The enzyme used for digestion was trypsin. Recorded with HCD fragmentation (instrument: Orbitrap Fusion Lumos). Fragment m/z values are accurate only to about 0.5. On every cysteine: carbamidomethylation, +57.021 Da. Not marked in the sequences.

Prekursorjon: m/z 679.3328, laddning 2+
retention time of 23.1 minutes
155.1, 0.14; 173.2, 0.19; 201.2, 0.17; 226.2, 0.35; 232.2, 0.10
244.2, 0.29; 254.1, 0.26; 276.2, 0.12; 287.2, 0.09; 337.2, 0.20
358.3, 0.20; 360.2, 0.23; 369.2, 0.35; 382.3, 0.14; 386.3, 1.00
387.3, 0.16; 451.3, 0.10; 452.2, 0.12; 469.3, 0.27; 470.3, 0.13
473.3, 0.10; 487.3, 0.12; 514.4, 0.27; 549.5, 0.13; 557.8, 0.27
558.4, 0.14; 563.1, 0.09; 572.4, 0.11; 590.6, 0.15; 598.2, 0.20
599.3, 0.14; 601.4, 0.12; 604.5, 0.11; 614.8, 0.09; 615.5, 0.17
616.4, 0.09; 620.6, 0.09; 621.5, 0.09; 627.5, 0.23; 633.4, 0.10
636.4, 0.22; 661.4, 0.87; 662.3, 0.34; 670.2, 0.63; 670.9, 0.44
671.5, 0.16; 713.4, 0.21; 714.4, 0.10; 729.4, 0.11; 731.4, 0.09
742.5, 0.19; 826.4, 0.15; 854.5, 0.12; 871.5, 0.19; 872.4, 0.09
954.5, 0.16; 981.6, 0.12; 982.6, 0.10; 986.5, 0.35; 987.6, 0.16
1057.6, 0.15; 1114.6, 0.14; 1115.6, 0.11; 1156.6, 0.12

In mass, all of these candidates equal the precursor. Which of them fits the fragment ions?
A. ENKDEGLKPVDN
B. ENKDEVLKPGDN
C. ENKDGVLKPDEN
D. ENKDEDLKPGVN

It's D: ENKDEDLKPGVN.

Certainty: 0.99
What each peak is:
  386.3 y4
  670.2 p-H2O 2+
  226.2 b2-H2O
  986.5 y9
  369.2 y4-NH3
  244.2 b2
  514.4 y5
  469.3 b4-H2O
  627.5 y6
  713.4 b6-H2O
  598.2 b5-H2O
  871.5 y8
  742.5 y7
  987.6 y9 M+1
  954.5 b8-H2O
  387.3 y4 M+1
  826.4 b7-H2O
  1114.6 y10
  487.3 b4
  854.5 y8-NH3
  1115.6 y10 M+1
  232.2 y2
  731.4 b6
  872.4 y8 M+1